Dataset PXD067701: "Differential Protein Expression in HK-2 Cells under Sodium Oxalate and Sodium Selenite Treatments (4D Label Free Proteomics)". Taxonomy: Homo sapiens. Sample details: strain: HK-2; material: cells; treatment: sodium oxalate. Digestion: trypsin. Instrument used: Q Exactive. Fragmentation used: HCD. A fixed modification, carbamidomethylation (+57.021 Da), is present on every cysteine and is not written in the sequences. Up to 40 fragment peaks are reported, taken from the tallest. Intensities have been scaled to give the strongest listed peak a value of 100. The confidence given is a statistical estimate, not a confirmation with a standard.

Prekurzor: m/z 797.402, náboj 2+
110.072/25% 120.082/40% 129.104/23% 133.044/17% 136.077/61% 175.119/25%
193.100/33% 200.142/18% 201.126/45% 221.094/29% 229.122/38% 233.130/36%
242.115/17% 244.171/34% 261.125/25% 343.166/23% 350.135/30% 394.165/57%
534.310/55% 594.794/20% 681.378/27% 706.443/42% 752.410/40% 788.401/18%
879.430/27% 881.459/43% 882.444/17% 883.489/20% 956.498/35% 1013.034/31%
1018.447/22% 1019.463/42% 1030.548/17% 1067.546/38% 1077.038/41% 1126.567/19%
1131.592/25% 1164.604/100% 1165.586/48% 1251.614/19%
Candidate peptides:
* DLNSPWEAFPVYR | high, 99%
PTMs: none
Elemental formula: C75H104N18O21
Calculated mass: 1592.7623 Da
Share of listed intensity explained: 43%
Backbone bonds with an ion: 9 of 12
Source protein: NADH dehydrogenase [ubiquinone] iron-sulfur protein 3, mitochondrial (NDUFS3, O75489)
Taxon: Homo sapiens
Peptide ends: one end was not made by the enzyme
Stretches of unproven order: D1-L2, P10-Y12
Annotation:
175.119 y1
534.310 y4
681.378 y5
752.410 y6
881.459 y7
1067.546 y8
1164.604 y9
1251.614 y10
229.122 b2
343.166 b3
201.126 a2
788.401 precursor-H2O++
120.082 Imm-F
136.077 Imm-Y